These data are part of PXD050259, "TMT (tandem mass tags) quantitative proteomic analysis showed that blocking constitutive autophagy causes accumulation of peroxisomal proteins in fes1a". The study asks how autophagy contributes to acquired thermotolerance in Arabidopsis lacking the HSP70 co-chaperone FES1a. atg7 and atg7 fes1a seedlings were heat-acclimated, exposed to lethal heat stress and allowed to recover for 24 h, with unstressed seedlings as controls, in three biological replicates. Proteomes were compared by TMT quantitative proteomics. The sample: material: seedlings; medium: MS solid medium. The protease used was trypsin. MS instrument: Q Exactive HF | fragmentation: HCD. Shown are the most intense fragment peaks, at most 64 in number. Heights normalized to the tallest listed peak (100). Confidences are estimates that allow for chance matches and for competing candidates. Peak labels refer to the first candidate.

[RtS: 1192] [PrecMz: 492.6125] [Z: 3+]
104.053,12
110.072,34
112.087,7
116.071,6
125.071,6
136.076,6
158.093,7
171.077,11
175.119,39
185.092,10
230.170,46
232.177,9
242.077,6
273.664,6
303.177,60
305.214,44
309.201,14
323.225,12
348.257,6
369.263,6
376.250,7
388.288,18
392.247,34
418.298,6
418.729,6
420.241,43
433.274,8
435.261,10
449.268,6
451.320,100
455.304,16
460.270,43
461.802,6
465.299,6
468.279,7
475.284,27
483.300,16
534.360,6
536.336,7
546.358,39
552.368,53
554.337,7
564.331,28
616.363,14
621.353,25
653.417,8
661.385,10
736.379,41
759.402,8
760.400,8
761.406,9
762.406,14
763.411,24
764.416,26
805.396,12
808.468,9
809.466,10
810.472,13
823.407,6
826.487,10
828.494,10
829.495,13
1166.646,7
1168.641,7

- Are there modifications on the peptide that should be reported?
  Yes. Mods: a TMTpro tag on the N-terminus and a TMTpro tag on K9.

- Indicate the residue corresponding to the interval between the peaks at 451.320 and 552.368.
  Here the gap is 101.048, a match for threonine (T) with its residue mass of 101.048.

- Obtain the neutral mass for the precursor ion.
  Result 1474.816 Da; calc: (m/z − 1.00728) × 3.

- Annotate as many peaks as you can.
  451.320 = y1 | 552.368 = y2 | 653.417 = y3 | 392.247 = b1 | 564.331 = b3 | 621.353 = b4 | 736.379 = b5 | 823.407 = b6 | 534.360 = y2-H2O | 475.284 = b2-H2O | 805.396 = b6-H2O | 465.299 = a2 | 536.336 = a3 | 305.214 = tag ion

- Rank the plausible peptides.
  [TMTpro]-STAGDSTTK[TMTpro], confident, 99%

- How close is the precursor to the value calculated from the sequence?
  theoretical_mz=492.6114; error=+2.2 ppm.

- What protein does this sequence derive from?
  DNA damage-repair/toleration protein DRT102 (DRT102, Q05212), residues 169 to 177; the same sequence is also encoded elsewhere (other genes: 4).

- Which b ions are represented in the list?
  b1, b3, b4, b5 and b6.

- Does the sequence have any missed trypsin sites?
  No site was missed.